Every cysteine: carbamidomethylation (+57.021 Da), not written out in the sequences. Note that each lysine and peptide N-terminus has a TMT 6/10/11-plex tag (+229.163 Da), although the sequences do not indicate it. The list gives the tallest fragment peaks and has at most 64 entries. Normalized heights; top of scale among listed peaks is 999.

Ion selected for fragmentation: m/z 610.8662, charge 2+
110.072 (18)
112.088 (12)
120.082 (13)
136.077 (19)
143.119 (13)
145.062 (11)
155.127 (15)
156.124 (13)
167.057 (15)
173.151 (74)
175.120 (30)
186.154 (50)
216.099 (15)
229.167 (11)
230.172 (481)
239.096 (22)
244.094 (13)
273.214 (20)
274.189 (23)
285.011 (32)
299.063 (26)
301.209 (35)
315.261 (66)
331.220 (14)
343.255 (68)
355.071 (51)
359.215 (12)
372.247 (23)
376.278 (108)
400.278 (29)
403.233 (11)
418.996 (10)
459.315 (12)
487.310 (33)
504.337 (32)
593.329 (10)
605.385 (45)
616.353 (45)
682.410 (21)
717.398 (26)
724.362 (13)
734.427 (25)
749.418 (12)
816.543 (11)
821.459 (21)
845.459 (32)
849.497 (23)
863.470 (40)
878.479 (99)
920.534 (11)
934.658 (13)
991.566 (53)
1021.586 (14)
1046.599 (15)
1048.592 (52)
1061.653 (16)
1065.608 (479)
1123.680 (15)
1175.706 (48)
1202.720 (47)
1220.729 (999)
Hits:
- LGSETQK (favoured)
- IGSETQK (outside chance)
Leucine and isoleucine cannot be told apart here.
Fragment matches (first sequence):
cleaved tag	230.172
a1	315.261
b1	343.255
y1	376.278
b2	400.278
a3	459.315
b3	487.310
y2	504.337
y3	605.385
b4	616.353
b5	717.398
y4	734.427
y5	821.459
b6	845.459
y6	878.479
parent	1220.729

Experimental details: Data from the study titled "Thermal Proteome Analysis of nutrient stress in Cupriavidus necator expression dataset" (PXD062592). Source organism: Cupriavidus necator H16. Conditions of this sample: strain: H16; material: cells. Digest: trypsin. For these measurements the instrument was Q Exactive. Fragments with a clear isotope pattern were recalculated as singly charged ions.